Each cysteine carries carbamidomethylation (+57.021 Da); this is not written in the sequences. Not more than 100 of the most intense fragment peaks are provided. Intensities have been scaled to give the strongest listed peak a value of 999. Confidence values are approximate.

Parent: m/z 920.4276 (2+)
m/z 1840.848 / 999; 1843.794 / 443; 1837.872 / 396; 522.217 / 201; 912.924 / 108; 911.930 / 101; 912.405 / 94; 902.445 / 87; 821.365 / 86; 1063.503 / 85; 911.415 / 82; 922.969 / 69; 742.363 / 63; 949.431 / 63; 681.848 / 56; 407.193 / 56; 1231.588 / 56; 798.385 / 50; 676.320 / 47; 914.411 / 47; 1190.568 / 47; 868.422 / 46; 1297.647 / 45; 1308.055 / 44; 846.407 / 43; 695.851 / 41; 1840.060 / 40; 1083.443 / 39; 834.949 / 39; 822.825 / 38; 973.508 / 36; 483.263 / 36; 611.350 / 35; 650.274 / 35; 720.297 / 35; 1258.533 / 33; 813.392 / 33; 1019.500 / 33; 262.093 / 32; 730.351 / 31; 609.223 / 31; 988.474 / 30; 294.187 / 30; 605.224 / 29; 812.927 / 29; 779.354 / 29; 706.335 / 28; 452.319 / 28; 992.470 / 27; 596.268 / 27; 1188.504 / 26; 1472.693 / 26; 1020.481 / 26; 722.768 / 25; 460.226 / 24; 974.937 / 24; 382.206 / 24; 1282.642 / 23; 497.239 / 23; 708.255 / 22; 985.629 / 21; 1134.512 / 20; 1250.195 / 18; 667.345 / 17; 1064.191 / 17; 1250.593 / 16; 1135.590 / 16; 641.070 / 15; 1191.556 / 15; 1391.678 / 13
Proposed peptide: QSSM[Oxidation]K[Lactyl]QIQDAIDMEK
Conf.: 75%
Neutral mass: 1838.841 Da
Fragment assignments:
- 407.193: y(3)
- 522.217: y(4)
- 706.335: y(6)
- 821.365: y(7)
- 949.431: y(8)
- 1190.568: y(10)
- 695.851: y(11)++
- 650.274: b(5)
- 1019.500: b(8)
- 1134.512: b(9)
- 1188.504: b(10)-NH3
- 911.415: p-H2O++
- 911.930: p-NH3++

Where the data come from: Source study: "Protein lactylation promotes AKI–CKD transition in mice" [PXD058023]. The sample was prepared from Mus musculus. The study asks whether protein lactylation drives the transition from acute kidney injury to chronic kidney disease in mice. Severe and moderate ischemic AKI models (35 or 25 min bilateral renal ischemia) were compared, and the lactylome of kidney tissue was profiled over time after injury. The sample: material: kidney. Proteolysis: trypsin. Measurements were performed with timsTOF Pro as the instrument. These are deconvoluted peaks, so an ion of higher charge, the precursor included, can appear at its 1+ m/z.